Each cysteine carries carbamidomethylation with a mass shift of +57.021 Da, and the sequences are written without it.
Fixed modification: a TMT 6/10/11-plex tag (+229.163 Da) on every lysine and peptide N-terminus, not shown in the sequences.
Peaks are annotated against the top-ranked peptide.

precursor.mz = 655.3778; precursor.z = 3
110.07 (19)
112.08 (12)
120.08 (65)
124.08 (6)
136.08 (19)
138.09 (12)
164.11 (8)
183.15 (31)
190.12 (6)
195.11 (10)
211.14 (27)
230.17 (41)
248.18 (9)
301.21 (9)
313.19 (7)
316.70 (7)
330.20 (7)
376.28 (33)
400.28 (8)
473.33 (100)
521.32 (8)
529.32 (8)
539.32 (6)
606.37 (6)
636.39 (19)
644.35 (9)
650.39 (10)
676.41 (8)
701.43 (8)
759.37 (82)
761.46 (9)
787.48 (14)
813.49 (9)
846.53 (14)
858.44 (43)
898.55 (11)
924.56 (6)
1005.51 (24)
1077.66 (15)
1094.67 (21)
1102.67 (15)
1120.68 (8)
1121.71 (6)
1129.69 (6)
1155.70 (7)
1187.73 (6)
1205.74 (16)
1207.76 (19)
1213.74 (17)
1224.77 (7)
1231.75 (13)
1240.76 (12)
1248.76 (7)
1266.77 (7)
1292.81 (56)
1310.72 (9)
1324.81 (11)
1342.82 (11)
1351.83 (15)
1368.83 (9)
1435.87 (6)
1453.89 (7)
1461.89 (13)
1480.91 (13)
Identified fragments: 120.08 imm(F), 136.08 imm(Y), 183.15 int. IP-CO, 211.14 int. IP, 230.17 tag ion, 301.21 b1, 376.28 y1, 400.28 b2, 473.33 y2, 529.32 b3, 636.39 y3, 644.35 b4, 759.37 b5, 846.53 y5, 858.44 b6, 1005.51 b7, 1310.72 b10-H2O
Proposed sequence: AVEDDVFIPLYPK (prob. 99%)
Modified residues: only the fixed ones; Monoisotopic mass: 1963.1072 Da; Matched intensity: 51%; Cleavages seen: 11 of 12; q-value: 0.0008; Protein match: Intron Large complex component GCFC2 (GCFC2, P16383); Location: 617-629; Precursor neutral mass: 1963.112 Da; Residues the ladder does not order: P9-L10

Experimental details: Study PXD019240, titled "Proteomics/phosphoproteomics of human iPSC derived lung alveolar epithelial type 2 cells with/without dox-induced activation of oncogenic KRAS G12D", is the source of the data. The sample was taken from Homo sapiens. The sample: strain: iPSC line with NKX2-1 GFP and SFTPC tdTomato reporters; material: iPSC-derived alveolar epithelial type 2 cells; genotype: doxycycline-inducible KRAS G12D in AAVS1; extract: whole proteome; tmt mix: doxycycline vs vehicle. Enzymatic digestion was performed using trypsin. The instrument was Q Exactive HF-X. Fragments with a clear isotope pattern were recalculated as singly charged ions.